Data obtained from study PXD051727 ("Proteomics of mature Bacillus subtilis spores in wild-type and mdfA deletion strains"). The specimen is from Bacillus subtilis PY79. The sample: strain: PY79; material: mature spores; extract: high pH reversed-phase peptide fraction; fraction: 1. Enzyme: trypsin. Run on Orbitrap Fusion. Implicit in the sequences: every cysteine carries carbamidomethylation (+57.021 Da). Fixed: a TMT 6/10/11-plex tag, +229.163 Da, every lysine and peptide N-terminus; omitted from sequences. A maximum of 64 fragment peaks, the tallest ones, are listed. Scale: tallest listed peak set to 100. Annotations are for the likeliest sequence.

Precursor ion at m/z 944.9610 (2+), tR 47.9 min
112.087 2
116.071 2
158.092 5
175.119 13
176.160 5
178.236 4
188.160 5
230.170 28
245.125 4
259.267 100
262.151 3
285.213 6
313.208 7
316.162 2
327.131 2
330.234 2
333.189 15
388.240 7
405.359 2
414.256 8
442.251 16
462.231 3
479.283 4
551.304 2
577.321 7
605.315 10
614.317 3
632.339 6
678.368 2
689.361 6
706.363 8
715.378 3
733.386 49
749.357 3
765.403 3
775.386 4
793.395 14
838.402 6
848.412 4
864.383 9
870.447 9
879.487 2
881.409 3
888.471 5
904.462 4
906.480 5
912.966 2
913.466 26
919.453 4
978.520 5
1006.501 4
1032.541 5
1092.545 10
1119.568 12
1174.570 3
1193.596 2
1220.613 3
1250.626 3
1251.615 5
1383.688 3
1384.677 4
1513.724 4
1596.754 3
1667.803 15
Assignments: 175.119: y1 +R; 262.151: y2 +S; 333.189: y3 +A; 462.231: y4 +E; 632.339: y6 +GI; 733.386: y7 +T; 848.412: y8 +D; 919.453: y9 +A; 1032.541: y10 +I; 1119.568: y11 +S; 1220.613: y12 +T; 1383.688: y13 +Y; 158.092: y1-NH3; 245.125: y2-NH3; 316.162: y3-NH3; 715.378: y7-H2O; 442.251: b2-CH4SO; 605.315: b3-CH4SO; 706.363: b4-CH4SO; 793.395: b5-CH4SO; 906.480: b6-CH4SO; 1092.545: b8-CH4SO; 1193.596: b9-CH4SO; 912.966: precursor-CH4SO++; 112.087: imm. R-NH3; 230.170: whole tag
ID: M[Oxidation]EYTSIADTGIEASR
Estimated probability: 99%
Could also be: none
Precursor error: -0.7 ppm
Bonds covered: 12 of 14
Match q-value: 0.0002
From protein: Aldo-keto reductase YhdN (yhdN, P80874)
Position in protein: 1-15
Organism: Bacillus subtilis